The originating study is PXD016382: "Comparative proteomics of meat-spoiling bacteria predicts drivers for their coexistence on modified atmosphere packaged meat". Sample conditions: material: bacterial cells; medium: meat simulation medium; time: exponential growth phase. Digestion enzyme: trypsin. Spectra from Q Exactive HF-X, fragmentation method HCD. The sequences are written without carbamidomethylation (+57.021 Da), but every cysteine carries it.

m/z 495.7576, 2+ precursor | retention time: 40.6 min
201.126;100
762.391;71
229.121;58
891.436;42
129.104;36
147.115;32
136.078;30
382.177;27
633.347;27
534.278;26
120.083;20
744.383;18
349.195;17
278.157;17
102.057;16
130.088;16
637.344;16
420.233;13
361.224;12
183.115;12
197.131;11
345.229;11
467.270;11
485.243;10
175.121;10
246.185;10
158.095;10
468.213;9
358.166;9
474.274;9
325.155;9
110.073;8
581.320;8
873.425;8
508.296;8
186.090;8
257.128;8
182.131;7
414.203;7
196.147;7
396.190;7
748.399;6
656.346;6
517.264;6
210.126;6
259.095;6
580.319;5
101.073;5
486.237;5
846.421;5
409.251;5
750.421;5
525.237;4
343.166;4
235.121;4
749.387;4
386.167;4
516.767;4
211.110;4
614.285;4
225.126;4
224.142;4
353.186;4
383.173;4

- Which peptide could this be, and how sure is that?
  VEEVNAAMK (prob. 99%)

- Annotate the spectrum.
  - y1, 147.115
- y2, 278.157
- y3, 349.195
- y4, 420.233
- y5, 534.278
- y6, 633.347
- y7, 762.391
- y8, 891.436
- b2, 229.121
- b3, 358.166
- y1-H2O, 129.104
- y1-NH3, 130.088
- y7-H2O, 744.383
- y8-H2O, 873.425
- b2-H2O, 211.110
- a2, 201.126
- int(NA-CO), 158.095
- int(NA), 186.090
- int(NAA), 257.128
- int(EE), 259.095
- int(EVN-H2O), 325.155
- int(EVN), 343.166
- int(EVNA), 414.203
- imm(E), 102.057